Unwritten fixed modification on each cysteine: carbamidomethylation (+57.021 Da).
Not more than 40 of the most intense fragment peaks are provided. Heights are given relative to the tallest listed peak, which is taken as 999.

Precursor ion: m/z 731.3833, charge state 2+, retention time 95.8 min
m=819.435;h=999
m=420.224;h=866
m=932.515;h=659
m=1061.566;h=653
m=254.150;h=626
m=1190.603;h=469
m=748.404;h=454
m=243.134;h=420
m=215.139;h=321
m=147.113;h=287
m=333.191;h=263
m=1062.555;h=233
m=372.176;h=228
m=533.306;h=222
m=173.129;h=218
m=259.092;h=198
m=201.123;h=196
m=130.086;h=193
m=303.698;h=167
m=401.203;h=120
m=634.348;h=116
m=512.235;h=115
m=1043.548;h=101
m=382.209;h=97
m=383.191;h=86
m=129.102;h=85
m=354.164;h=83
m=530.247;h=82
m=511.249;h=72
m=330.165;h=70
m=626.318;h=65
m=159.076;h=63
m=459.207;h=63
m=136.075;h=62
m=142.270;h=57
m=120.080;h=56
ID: ASLEEIANTISWK, 0.99
Molecular formula: C65H104N16O22
Precursor error: +0.6 ppm
Cleavages seen: 11 of 12
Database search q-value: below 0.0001
Organism: Streptococcus mutans
Order not fixed by the main ion series: A1-S2
Annotation:
129.102 y(1)-18
130.086 y(1)-17
147.113 y(1)
159.076 b(2)
173.129 int(SL-28)
201.123 int(SL)
215.139 int(TI)
243.134 int(LE)
254.150 b(3)-18
259.092 int(EE)
330.165 int(SLE)
333.191 y(2)
354.164 int(LEE-18)
372.176 int(LEE)
383.191 b(4)-18
401.203 b(4)
420.224 y(3)
459.207 int(SLEE)
512.235 b(5)-18
530.247 b(5)
533.306 y(4)
634.348 y(5)
748.404 y(6)
819.435 y(7)
932.515 y(8)
1043.548 y(9)-18
1061.566 y(9)
1190.603 y(10)

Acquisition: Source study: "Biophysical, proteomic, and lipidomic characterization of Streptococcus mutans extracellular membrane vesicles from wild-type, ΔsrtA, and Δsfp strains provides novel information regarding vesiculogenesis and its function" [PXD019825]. Sample organism: Streptococcus mutans serotype C. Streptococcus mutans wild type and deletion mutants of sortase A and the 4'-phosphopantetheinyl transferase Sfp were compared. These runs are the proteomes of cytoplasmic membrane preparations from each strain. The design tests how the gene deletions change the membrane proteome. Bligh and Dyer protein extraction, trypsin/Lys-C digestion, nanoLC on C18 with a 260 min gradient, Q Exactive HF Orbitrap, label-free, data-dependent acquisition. Conditions of this sample: material: cytoplasmic membrane; medium: Terleckyj defined medium; genotype: sfp deletion. The peptides come from proteins digested with trypsin. Acquired on Q Exactive HF.